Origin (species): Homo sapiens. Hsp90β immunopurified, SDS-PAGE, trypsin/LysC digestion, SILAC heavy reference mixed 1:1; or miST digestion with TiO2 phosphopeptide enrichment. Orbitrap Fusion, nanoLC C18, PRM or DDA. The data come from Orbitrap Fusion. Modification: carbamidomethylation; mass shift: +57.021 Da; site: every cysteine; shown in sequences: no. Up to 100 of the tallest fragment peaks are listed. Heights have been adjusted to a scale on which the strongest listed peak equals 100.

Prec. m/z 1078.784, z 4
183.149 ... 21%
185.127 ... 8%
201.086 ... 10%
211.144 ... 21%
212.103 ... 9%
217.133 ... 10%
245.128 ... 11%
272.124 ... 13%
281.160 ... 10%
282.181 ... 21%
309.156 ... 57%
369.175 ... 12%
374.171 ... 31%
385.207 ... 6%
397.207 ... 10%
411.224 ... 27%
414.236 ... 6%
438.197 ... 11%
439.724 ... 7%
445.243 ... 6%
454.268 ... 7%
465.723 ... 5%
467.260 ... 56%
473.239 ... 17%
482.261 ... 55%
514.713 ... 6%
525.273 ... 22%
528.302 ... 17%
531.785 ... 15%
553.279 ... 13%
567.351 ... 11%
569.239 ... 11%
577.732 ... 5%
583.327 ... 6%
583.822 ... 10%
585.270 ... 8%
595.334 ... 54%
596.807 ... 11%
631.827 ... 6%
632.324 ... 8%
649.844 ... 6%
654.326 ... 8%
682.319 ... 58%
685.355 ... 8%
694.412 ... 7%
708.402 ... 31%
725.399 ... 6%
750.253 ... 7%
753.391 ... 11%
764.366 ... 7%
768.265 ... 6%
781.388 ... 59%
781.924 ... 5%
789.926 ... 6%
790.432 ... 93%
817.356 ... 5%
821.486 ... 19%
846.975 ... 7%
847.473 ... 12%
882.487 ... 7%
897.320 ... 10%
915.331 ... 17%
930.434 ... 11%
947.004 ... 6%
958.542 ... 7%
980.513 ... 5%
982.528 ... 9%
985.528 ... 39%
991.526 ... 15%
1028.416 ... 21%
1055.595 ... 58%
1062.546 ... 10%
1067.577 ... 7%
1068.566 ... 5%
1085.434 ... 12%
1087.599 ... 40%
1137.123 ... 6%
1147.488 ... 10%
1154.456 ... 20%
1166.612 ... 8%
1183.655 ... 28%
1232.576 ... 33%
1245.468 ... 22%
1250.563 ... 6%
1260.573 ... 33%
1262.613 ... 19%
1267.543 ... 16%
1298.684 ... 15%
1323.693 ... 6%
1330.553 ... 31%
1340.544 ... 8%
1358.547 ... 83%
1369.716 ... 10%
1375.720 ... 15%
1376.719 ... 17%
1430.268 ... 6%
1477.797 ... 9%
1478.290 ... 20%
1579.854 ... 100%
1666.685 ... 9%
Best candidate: R(+10.01)SDS(+79.97)MTFLGCIPPNPFEVPLAEAIPLADQPHLLQPNAR(+10.01), 0.90; alternatively R(+10.01)S(+79.97)DSMTFLGCIPPNPFEVPLAEAIPLADQPHLLQPNAR(+10.01), 0.05
The doubt is over which residue is modified.
Modified residues: a heavy SILAC label on R1, phosphorylation on S4 and a heavy SILAC label on R38
Calculated monoisotopic mass: 4311.1125 Da
Bonds covered: 24 of 37
From protein: E3 ubiquitin-protein ligase UBR5 (UBR5, O95071)
Position in protein: 2025-2062
Protein's organism: Homo sapiens
Precursor neutral mass: 4311.107 Da
Residues whose order the peaks leave open: R1-D3, S4-T6, P12-N14, P15-E17, P19-L20, P25-L26, L33-Q34, P35-A37
Fragment annotation (top candidate):
185.13: y1
467.26: y4
708.40: y6
821.49: y7
958.54: y8
1055.60: y9
528.30: y9^2
1183.66: y10
1298.68: y11
649.84: y11^2
1369.72: y12
685.36: y12^2
1579.85: y14
790.43: y14^2
846.98: y15^2
882.49: y16^2
947.00: y17^2
982.53: y18^2
1087.60: y20^2
725.40: y20^3
1137.12: y21^2
1477.80: y27^2
985.53: y27^3
369.18: b3
768.27: b6
915.33: b7
1028.42: b8
514.71: b8^2
1085.43: b9
1245.47: b10
1358.55: b11
1666.69: b14
1166.61: y10-NH3
583.82: y10-NH3^2
781.92: y14-NH3^2
438.20: b4-H3PO4
569.24: b5-H3PO4
750.25: b6-H2O
817.36: b7-H3PO4
897.32: b7-H2O
930.43: b8-H3PO4
465.72: b8-H3PO4^2
1147.49: b10-H3PO4
1260.57: b11-H3PO4
1340.54: b11-H2O
1330.55: a11
183.15: internal-IP-CO
201.09: internal-AE
211.14: internal-IP
212.10: internal-PN
217.13: internal-PF-CO
245.13: internal-PF
272.12: internal-AEA
282.18: internal-PLA
309.16: internal-PPN
374.17: internal-PFE
385.21: internal-LAEA
397.21: internal-PLAD
411.22: internal-PLAE
473.24: internal-PFEV
482.26: internal-PLAEA
525.27: internal-PLADQ
553.28: internal-PPNPF
585.27: internal-PNPFE
682.32: internal-PPNPFE
847.47: y15^2+i
1478.29: y27^2+i